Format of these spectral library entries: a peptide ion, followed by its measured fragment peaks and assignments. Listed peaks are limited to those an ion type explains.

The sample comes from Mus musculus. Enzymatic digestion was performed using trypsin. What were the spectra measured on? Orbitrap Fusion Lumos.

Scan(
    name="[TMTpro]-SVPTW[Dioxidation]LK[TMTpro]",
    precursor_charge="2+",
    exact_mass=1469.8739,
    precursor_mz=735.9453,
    ions=[
    (305.214, 20, "whole tag"),
    (364.252, 8, "a1"),
    (392.246, 86, "b1"),
    (399.166, 5, "int PTW[Dioxidation]-H2O"),
    (417.177, 10, "int PTW[Dioxidation]"),
    (451.320, 41, "y1"),
    (463.320, 27, "a2"),
    (473.304, 17, "b2-H2O"),
    (491.315, 63, "b2"),
    (530.261, 6, "int PTW[Dioxidation]L"),
    (564.404, 15, "y2"),
    (689.415, 5, "b4"),
    (765.446, 17, "y3-NH3"),
    (782.473, 12, "y3"),
    (883.521, 8, "y4"),
    (907.484, 15, "b5"),
    (962.563, 5, "y5-H2O"),
    (980.573, 100, "y5"),
    (1020.565, 10, "b6"),
    (1079.640, 11, "y6")
]
)
Assignment confidence: probable, 90%